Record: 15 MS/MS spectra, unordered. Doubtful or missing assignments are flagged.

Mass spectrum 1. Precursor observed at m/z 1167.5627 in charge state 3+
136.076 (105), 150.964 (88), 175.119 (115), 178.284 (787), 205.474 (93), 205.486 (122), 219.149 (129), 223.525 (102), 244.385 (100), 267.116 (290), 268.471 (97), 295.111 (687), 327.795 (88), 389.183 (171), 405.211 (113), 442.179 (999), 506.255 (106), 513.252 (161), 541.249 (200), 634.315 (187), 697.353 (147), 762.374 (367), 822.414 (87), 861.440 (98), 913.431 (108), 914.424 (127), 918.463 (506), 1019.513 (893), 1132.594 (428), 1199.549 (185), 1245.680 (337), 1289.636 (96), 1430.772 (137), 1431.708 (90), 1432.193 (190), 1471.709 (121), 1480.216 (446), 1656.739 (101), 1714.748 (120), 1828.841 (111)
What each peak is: 136.08 imm(Y); 175.12 y_1+; 267.12 a_2+; 295.11 b_2+; 405.21 y_3+; 442.18 b_3+; 506.26 y_4+; 513.25 a_4+; 541.25 b_4+; 634.32 y_5+; 697.35 internal-PPPYEL; 762.37 y_6+; 861.44 y_7+; 918.46 y_8+; 1019.51 y_9+; 1132.59 y_10+; 1245.68 y_11+; 1471.71 y_27-NH3++; 1480.22 y_27++
ID: MYFVPPPYELSESQASENGQLITGVQQTTER at M+1
Est. probability: 98%
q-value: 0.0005

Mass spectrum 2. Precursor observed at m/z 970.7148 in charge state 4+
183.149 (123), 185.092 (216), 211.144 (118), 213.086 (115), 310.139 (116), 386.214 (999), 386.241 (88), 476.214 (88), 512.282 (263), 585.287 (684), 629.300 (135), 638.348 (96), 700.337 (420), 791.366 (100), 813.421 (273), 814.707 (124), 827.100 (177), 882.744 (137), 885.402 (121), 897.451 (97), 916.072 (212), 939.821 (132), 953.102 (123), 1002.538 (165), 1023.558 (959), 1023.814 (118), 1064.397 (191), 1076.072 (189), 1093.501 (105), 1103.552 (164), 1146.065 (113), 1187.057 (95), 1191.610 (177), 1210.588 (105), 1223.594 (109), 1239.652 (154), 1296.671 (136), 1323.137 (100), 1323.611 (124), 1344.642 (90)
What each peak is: 183.15 internal-PL-CO; 185.09 a_2+; 211.14 internal-PL; 213.09 b_2+; 310.14 b_3+; 386.21 y_4+; 476.21 b_5-H3PO4+; 512.28 y_10++; 629.30 y_6+; 638.35 internal-PLLAQD; 700.34 y_7+; 813.42 y_8+; 953.10 b_25+++; 1023.56 y_10+; 1064.40 b_9+; 1239.65 y_22++; 1296.67 y_12+; 1323.61 b_24-H3PO4++
ID: DPPPS[Phospho]PTEYPGPSPPHPRPLC[Carbamidomethyl]QVC[Carbamidomethyl]LPLLAQDPGGR
Est. probability: 60%
Other candidates: DPPPSPTEYPGPS[Phospho]PPHPRPLC[Carbamidomethyl]QVC[Carbamidomethyl]LPLLAQDPGGR (20%)

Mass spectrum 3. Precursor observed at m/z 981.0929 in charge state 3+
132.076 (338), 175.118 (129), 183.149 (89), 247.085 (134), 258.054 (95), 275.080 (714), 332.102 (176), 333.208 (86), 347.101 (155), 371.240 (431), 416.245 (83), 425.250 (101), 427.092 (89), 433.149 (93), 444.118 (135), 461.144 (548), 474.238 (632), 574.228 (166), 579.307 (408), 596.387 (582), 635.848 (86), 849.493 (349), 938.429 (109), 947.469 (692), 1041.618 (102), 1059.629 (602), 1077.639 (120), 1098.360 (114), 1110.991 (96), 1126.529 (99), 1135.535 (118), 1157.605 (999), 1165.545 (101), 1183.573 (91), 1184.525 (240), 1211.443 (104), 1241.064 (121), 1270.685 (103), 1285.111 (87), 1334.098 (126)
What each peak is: 175.12 y_1+; 247.09 a_2+; 258.05 b_2-NH3+; 275.08 b_2+; 332.10 b_3+; 333.21 y_6-H3PO4++; 347.10 internal-C[Carbamidomethyl]GE; 371.24 y_3+; 425.25 y_8-H3PO4++; 433.15 a_4+; 444.12 b_4-NH3+; 461.14 b_4+; 474.24 y_8++; 574.23 b_5+; 579.31 y_10++; 596.39 y_5+; 635.85 y_11++; 849.49 y_8-H3PO4+; 938.43 y_16++; 947.47 y_8+; 1059.63 y_10-H3PO4+; 1110.99 y_19++; 1135.54 y_20-H3PO4++; 1157.61 y_10+; 1184.53 y_20++; 1241.06 y_21++; 1270.69 y_11+; 1285.11 y_23-H3PO4++; 1334.10 y_23++
ID: NC[Carbamidomethyl]GEIFC[Carbamidomethyl]NAC[Carbamidomethyl]SDNELPLPSS[Phospho]PKPVR
Est. probability: 90%
Other candidates: NC[Carbamidomethyl]GEIFC[Carbamidomethyl]NAC[Carbamidomethyl]SDNELPLPS[Phospho]SPKPVR (10%)
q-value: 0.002

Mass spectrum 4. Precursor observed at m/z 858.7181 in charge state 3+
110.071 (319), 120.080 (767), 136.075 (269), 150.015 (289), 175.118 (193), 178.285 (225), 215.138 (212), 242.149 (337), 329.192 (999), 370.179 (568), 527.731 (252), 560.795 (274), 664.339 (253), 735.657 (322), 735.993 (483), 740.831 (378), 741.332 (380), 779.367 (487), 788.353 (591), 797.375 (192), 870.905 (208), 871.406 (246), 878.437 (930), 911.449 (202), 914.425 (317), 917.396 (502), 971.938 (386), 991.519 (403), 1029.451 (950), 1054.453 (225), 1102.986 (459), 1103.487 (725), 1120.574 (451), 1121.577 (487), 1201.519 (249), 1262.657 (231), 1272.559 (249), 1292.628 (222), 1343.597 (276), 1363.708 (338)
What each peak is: 110.07 imm(H); 120.08 imm(F); 175.12 y_1+; 329.19 y_3+; 370.18 b_3+; 527.73 y_10++; 735.66 y_20+++; 735.99 y_20+++ M+1; 740.83 y_14++; 741.33 y_14++ M+1; 788.35 y_8+; 797.38 y_15++; 870.91 y_16++; 871.41 y_16++ M+1; 914.43 y_17++; 917.40 y_9+; 971.94 y_18++; 1029.45 y_19++; 1054.45 y_10+; 1102.99 y_20++; 1103.49 y_20++ M+1; 1201.52 y_11+; 1272.56 y_12+; 1343.60 y_13+
ID: C[Pyro-carbamidomethyl]LLFDDSFLHAAFHEGSAEDGPR
Est. probability: 70%

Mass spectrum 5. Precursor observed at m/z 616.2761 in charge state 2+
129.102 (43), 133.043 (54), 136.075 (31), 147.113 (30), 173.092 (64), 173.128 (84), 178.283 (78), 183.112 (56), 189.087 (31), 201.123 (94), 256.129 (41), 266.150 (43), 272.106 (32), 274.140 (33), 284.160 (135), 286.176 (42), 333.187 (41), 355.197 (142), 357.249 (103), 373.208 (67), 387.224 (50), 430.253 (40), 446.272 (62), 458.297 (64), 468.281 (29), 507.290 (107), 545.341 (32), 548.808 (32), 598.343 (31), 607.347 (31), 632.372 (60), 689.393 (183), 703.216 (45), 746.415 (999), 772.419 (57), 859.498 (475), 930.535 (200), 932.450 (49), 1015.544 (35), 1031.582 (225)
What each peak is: none
ID: no confident match

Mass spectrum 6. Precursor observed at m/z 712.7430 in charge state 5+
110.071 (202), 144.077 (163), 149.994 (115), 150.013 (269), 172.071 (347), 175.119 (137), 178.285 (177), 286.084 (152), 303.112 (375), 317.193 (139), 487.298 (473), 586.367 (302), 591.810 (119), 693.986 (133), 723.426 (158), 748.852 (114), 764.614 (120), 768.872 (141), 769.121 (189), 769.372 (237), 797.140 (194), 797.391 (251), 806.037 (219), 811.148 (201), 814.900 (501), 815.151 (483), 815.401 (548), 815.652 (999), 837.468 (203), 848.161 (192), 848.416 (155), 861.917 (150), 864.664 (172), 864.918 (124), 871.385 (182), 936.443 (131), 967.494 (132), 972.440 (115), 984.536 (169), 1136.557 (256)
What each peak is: 110.07 imm(H); 144.08 a_2+; 172.07 b_2+; 175.12 y_1+; 286.08 b_3-NH3+; 303.11 b_3+; 317.19 y_3+; 487.30 y_5+; 586.37 y_6+; 723.43 y_7+; 837.47 y_8+; 871.39 y_15++; 984.54 y_9+
ID: NGMAIIRPPGHHAQHSLMDGYC[Carbamidomethyl]MFNHVAVAAR at M+1
Est. probability: 85%
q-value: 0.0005

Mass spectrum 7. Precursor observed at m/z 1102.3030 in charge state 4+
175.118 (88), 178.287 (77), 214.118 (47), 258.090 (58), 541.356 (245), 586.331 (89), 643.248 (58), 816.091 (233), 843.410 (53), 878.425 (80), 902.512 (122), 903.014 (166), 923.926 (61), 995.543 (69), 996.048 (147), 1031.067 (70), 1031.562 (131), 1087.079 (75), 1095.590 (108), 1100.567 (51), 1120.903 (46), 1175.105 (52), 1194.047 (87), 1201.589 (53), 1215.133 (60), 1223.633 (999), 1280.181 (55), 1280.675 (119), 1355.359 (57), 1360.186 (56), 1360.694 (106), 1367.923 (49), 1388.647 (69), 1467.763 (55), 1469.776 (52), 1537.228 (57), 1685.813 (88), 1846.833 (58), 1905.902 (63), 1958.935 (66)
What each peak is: 175.12 y_1+; 214.12 b_2+; 258.09 internal-PC[Carbamidomethyl]; 541.36 y_4+; 643.25 internal-PC[Carbamidomethyl]QAGE; 816.09 y_22+++; 843.41 b_15++; 902.51 y_16++; 903.01 y_16++ M+1; 995.54 y_18++; 996.05 y_18++ M+1; 1031.07 y_19++; 1031.56 y_19++ M+1; 1175.11 y_21++; 1201.59 b_10+; 1223.63 y_22++; 1280.18 y_23++; 1280.68 y_23++ M+1; 1360.19 y_24++; 1360.69 y_24++ M+1; 1685.81 b_15+; 1958.94 b_17+
ID: VNEDTMELLRDAQGLC[Carbamidomethyl]IPC[Carbamidomethyl]QAGEPGLLVGQINQQDPLRR at M+2
Est. probability: 90%
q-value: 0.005

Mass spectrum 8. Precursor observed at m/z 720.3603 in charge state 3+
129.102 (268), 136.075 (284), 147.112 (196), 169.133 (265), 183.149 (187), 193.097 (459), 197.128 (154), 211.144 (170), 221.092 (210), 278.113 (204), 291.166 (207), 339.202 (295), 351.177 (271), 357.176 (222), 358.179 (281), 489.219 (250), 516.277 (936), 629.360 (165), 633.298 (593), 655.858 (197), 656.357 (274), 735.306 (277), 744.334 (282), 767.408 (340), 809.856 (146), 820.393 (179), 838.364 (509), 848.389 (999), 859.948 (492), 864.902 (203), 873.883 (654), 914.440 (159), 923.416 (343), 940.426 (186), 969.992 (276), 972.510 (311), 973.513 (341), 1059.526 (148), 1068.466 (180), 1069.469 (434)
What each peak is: 129.10 y_1-H2O+; 147.11 y_1+; 291.17 y_3+; 339.20 internal-QLP; 351.18 b_3+; 516.28 y_5+; 629.36 y_6+; 735.31 b_7+; 820.39 a_8+; 848.39 b_8+; 972.51 y_9+; 973.51 y_9+ M+1
ID: HNVPDDGLPLQ[Deamidated]SQQLPQSGK
Est. probability: 65%
Other candidates: HNVPDDGLPLQSQQLPQSGK at M+1 (20%)

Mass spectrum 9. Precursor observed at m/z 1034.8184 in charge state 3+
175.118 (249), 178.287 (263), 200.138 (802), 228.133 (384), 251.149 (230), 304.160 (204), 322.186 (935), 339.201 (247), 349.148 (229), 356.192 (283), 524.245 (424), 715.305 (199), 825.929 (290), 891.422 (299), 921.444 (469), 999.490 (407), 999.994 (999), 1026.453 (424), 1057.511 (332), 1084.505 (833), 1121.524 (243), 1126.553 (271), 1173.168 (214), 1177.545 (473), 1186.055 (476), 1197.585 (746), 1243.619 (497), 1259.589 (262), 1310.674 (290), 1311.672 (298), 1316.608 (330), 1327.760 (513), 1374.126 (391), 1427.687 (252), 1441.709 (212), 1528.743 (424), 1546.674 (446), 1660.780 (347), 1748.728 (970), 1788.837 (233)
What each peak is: 175.12 y_1+; 200.14 a_2+; 228.13 b_2+; 304.16 y_2+; 356.19 b_3+; 715.31 b_6-NH3+; 921.44 y_7+; 999.99 y_16++; 1057.51 y_17++; 1084.51 y_8+; 1177.55 y_19-NH3++; 1186.06 y_19++; 1197.59 y_9+; 1259.59 y_20++; 1310.67 y_10+; 1311.67 y_10+ M+1; 1316.61 y_21++; 1374.13 y_22++; 1441.71 y_11+; 1528.74 y_12+; 1788.84 y_14+
ID: NLQDNFQEDPIQ[Deamidated]MSMIIYSC[Carbamidomethyl]LKEER
Est. probability: 45%
Other candidates: NLQDNFQ[Deamidated]EDPIQMSMIIYSC[Carbamidomethyl]LKEER (40%)

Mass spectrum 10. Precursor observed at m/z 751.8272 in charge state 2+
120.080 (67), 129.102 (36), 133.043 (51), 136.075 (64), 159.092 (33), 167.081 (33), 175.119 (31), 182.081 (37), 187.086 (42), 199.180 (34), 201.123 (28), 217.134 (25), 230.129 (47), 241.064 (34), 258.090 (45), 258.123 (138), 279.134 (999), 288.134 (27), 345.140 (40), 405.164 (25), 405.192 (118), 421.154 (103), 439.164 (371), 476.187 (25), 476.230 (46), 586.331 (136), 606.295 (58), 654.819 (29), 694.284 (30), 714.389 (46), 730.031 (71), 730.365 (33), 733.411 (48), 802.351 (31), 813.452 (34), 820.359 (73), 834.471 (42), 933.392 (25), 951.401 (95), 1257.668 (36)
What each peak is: 120.08 imm(F); 133.04 imm(C(cam)); 136.08 imm(Y); 159.09 imm(W); 182.08 y_1+; 230.13 a_2+; 258.09 internal-C[Carbamidomethyl]P; 258.12 b_2+; 279.13 y_2+; 345.14 internal-SEQ; 405.16 internal-MIC[Carbamidomethyl]; 405.19 b_3+; 421.15 y_3-H2O+; 439.16 y_3+; 476.23 b_4+; 802.35 b_7-H2O+; 820.36 b_7+; 933.39 b_8-H2O+; 951.40 b_8+
ID: AWFASEQMIC[Carbamidomethyl]PY
Est. probability: 99%
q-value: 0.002 | Termini: one end was not made by the enzyme

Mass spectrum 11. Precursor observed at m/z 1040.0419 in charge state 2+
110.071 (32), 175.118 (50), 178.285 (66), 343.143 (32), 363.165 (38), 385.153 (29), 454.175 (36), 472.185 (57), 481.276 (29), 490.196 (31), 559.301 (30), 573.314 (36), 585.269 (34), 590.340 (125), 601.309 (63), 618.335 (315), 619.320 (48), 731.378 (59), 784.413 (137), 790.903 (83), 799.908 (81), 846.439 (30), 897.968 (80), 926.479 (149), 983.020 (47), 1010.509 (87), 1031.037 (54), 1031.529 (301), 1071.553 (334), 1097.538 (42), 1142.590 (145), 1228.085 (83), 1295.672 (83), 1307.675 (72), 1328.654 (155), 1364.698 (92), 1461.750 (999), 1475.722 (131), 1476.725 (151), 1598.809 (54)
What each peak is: 110.07 imm(H); 175.12 y_1+; 481.28 b_5+; 559.30 y_5+; 590.34 a_6+; 601.31 b_6-NH3+; 618.34 b_6+; 731.38 y_14++; 784.41 y_7+; 790.90 y_15-H2O++; 799.91 y_15++; 897.97 y_17++; 926.48 y_18++; 983.02 y_19++; 1010.51 y_9+; 1031.04 p-H2O++; 1031.53 p-NH3++; 1097.54 y_10+; 1295.67 b_13+; 1307.68 y_12+; 1364.70 y_13+; 1461.75 y_14+; 1598.81 y_15+
ID: NLGPVHPGPLSPEPQPMGVR
Est. probability: 99%
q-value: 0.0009 | Termini: one end was not made by the enzyme

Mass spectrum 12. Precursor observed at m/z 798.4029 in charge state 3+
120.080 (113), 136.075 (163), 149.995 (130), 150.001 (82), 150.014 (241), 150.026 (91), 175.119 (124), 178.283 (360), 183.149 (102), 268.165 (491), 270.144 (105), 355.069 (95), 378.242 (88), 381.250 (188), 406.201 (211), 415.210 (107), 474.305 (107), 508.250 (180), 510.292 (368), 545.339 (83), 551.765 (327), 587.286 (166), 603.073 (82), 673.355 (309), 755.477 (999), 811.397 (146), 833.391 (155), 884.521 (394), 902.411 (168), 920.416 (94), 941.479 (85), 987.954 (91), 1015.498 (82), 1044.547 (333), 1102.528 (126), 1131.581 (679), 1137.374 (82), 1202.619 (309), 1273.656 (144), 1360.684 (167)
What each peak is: 136.08 imm(Y); 175.12 y_1+; 268.17 b_2+; 378.24 y_7++; 381.25 b_3+; 474.31 y_4+; 510.29 b_4+; 545.34 y_5+; 673.36 b_5+; 755.48 y_7+; 833.39 b_6+; 884.52 y_8+; 902.41 b_7-H2O+; 920.42 b_7+; 1015.50 b_8-H2O+; 1044.55 y_9+; 1102.53 b_9-H2O+; 1131.58 y_10+; 1202.62 y_11+; 1273.66 y_12+; 1360.68 y_13+
ID: [Delta:H(2)C(2)]-LQLEYC[Carbamidomethyl]SLSAASC[Carbamidomethyl]EPLASVLR
Est. probability: 85%
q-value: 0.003

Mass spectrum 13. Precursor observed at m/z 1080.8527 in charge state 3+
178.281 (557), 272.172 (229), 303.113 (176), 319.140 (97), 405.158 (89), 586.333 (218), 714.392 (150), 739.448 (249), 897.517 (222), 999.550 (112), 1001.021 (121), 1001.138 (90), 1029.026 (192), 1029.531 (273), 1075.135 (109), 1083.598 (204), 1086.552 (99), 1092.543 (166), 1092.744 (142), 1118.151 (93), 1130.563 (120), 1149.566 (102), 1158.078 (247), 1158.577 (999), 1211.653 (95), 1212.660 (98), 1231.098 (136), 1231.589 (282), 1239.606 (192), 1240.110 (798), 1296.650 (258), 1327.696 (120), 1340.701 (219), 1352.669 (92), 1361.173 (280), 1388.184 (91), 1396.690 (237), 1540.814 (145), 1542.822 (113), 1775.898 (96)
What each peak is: 272.17 y_2+; 303.11 b_3+; 319.14 internal-NGF; 739.45 y_6+; 897.52 y_8+; 1029.03 y_18++; 1029.53 y_18++ M+1; 1083.60 y_9+; 1149.57 y_21-NH3++; 1158.08 y_21++; 1211.65 y_10+; 1212.66 y_10+ M+1; 1231.10 y_22-NH3++; 1239.61 y_22++; 1340.70 y_11+; 1540.81 y_13+
ID: MNGFAELYGSNGPQSFTVEQWGTPEKLPR
Est. probability: 90%
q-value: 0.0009 | Termini: one end was not made by the enzyme

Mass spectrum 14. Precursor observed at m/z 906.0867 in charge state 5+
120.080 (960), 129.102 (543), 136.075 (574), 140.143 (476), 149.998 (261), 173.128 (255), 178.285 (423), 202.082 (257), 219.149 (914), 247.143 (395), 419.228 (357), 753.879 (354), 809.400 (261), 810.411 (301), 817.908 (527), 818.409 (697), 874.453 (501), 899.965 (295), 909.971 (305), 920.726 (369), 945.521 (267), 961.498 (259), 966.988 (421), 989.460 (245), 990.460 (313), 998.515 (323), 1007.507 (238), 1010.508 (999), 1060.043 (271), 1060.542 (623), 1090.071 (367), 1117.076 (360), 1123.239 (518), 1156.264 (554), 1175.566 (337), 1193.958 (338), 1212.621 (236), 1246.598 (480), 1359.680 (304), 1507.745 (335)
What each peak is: 120.08 imm(F); 129.10 y_1-H2O+; 136.08 imm(Y); 202.08 internal-SN; 219.15 a_2+; 247.14 b_2+; 419.23 b_4+; 753.88 y_12++; 809.40 y_13-NH3++; 817.91 y_13++; 818.41 y_13++ M+1; 874.45 y_14++; 909.97 y_15++; 945.52 b_8+; 966.99 y_16++; 989.46 y_7+; 990.46 y_7+ M+1; 1010.51 y_17++; 1060.04 y_18++; 1060.54 y_18++ M+1; 1090.07 b_19++; 1175.57 y_9+; 1246.60 y_10+; 1359.68 y_11+
ID: FVTAIWNLLVTTGQEVKYDLLVSNAIQFLASVC[Carbamidomethyl]ERPHYK at M+3
Est. probability: 90%

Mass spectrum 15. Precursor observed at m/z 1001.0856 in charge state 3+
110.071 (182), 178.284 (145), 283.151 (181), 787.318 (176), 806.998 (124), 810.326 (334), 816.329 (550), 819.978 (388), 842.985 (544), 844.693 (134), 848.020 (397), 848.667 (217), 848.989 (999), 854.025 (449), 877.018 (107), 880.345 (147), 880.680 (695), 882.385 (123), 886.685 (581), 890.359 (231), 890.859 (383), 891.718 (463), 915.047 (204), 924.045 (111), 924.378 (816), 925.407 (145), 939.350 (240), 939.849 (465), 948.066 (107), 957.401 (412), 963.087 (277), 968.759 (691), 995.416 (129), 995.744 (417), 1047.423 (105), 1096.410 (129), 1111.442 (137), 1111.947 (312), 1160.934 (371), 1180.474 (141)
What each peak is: 110.07 imm(H); 283.15 b_3-H3PO4+; 890.36 b_16-H3PO4++; 890.86 b_16-H3PO4++ M+1; 939.35 b_16++; 939.85 b_16++ M+1; 995.42 p-NH3+++; 995.74 p-NH3+++ M+1; 1111.44 b_20-H3PO4++; 1111.95 b_20-H3PO4++ M+1
ID: RGS[Phospho]GSAC[Carbamidomethyl]SLLC[Carbamidomethyl]C[Carbamidomethyl]C[Carbamidomethyl]GRDPSEEHSLLVN
Est. probability: 25%
Other candidates: RGSGSAC[Carbamidomethyl]S[Phospho]LLC[Carbamidomethyl]C[Carbamidomethyl]C[Carbamidomethyl]GRDPSEEHSLLVN (20%); RGSGS[Phospho]AC[Carbamidomethyl]SLLC[Carbamidomethyl]C[Carbamidomethyl]C[Carbamidomethyl]GRDPSEEHSLLVN (15%)

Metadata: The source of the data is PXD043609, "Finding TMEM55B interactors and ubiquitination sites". The sample was prepared from Homo sapiens. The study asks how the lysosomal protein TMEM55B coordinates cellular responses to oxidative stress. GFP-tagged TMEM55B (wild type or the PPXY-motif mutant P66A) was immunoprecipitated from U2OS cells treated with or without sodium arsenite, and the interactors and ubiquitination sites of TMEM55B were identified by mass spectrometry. Peptides were generated by digestion with trypsin. The instrument in this experiment was Orbitrap Fusion Lumos; ions were fragmented by HCD.